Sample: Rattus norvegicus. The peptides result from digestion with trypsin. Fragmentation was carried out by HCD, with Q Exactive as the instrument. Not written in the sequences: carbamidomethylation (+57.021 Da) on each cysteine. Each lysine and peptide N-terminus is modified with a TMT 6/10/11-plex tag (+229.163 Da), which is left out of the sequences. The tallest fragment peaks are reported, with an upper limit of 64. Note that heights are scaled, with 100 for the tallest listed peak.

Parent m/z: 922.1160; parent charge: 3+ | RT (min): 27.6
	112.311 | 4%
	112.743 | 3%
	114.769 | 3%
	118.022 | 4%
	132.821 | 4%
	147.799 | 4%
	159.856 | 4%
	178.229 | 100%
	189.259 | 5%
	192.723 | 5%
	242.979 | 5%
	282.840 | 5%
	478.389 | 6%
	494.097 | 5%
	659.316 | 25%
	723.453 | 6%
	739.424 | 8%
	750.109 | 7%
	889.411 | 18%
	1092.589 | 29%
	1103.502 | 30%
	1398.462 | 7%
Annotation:
739.424  y6
1092.589  y9 +PQQ
659.316  b5
889.411  b7 +TE
1103.502  b9 +VD
Best candidate: EGAGDTEVDPSEQQPQQHNLSLR
Confidence in the match: tentative
Observed mass: 2763.326 Da